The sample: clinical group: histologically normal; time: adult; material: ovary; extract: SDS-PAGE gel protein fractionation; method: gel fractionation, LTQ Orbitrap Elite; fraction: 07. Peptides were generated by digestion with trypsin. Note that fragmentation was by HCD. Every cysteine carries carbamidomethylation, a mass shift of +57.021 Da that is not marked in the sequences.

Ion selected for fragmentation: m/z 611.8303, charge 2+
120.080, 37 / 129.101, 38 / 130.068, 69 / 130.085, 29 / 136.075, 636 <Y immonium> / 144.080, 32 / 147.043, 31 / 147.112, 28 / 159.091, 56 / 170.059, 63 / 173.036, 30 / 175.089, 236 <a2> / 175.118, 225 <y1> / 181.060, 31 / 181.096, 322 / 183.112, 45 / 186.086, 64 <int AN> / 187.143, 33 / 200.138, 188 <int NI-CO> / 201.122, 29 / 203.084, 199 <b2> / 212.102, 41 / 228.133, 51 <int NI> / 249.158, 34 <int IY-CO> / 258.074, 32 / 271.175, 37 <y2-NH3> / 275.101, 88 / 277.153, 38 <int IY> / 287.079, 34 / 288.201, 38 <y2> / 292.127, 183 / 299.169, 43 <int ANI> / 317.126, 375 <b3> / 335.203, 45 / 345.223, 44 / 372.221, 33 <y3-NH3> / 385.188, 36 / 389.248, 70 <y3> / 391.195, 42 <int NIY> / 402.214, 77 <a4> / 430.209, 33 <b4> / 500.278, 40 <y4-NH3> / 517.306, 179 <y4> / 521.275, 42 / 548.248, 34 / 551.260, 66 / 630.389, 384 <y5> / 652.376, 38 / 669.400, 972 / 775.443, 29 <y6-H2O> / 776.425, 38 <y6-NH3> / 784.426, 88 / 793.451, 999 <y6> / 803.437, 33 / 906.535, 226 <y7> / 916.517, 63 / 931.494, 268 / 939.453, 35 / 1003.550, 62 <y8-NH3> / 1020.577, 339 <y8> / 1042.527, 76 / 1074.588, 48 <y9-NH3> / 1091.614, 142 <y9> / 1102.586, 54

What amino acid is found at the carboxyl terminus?
That is arginine (R).

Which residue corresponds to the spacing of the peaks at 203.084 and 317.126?
A difference of 114.042 is observed; it matches asparagine (N), residue mass 114.043.

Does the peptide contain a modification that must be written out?
No modifications to list.

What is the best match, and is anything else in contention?
MANIYLQTLR (confidence 99%)
Apparently also in the isolation window: YQFDPNLGIR, 2+, precursor 611.81. Ions: b2 292.127, y3 345.223, y6 669.400, y7 784.426, y8 931.494